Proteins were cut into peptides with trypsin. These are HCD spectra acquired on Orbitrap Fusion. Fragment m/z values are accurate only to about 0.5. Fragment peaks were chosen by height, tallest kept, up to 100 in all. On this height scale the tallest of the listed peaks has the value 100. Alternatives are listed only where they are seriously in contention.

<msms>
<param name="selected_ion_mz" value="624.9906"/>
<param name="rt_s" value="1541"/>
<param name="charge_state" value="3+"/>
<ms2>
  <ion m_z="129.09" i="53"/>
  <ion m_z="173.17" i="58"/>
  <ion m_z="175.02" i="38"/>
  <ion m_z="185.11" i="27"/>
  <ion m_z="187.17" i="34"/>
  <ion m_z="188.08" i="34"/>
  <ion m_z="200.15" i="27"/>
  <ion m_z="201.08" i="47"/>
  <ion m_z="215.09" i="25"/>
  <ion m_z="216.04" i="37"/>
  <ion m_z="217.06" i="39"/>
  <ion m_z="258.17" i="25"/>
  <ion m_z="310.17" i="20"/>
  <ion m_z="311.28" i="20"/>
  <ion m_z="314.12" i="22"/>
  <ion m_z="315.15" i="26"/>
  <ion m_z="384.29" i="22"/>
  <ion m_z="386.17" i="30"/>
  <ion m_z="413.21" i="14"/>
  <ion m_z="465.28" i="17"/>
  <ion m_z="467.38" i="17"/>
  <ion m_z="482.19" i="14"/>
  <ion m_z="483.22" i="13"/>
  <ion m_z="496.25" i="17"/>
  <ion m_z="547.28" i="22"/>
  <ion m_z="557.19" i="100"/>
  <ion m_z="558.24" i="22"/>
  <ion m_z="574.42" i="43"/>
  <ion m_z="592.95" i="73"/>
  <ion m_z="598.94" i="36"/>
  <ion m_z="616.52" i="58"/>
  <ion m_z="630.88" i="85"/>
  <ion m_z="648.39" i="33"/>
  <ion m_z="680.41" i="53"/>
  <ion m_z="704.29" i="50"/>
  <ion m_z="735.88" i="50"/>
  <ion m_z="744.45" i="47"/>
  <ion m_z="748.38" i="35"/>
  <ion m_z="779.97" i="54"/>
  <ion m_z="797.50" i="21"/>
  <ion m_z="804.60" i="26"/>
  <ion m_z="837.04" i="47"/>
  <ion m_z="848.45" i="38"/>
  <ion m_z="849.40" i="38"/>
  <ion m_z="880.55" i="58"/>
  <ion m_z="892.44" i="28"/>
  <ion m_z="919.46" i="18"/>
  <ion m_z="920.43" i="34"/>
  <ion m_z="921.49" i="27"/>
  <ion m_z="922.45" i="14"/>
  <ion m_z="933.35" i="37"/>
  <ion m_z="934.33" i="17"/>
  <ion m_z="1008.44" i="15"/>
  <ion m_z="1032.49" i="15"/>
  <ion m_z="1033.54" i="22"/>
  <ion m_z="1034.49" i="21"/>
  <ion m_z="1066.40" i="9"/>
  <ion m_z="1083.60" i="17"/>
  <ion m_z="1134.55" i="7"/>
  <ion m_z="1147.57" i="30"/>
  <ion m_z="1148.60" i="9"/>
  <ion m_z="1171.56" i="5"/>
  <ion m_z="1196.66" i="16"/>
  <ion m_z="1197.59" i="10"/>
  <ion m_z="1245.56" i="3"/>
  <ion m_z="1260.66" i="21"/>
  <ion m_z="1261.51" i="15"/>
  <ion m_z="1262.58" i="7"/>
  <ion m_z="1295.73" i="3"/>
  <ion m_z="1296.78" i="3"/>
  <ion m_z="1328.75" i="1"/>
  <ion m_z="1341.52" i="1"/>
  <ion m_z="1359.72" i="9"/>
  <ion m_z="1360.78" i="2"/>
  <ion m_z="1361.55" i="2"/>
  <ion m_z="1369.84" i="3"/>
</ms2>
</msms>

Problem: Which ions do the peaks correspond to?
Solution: 173.17 a2, 175.02 y1, 201.08 b2, 215.09 y2-NH3, 315.15 b3, 386.17 b4, 467.38 y8^2, 496.25 b5-H2O, 557.19 y5, 558.24 y5 13C, 574.42 y10^2, 630.88 y11^2, 680.41 y12^2, 704.29 y6, 744.45 y13^2, 779.97 y14^2, 837.04 y15^2, 880.55 y16^2, 933.35 y8, 934.33 y8 13C, 1032.49 y9, 1147.57 y10, 1148.60 y10 13C, 1260.66 y11, 1261.51 y11 13C, 1359.72 y12, 1360.78 y12 13C

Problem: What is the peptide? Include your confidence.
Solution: LSNAQVIDVTKM[Oxidation]PNNGR
Reliability: 99%
Alternatives: none close

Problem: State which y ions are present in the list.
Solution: y1, y5, y6, y8, y9, y10, y11, y12, y13, y14, y15 and y16.

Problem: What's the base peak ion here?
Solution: m/z 557.19 is assigned as y5, that is, the last 5 residues (PNNGR), charge 1+.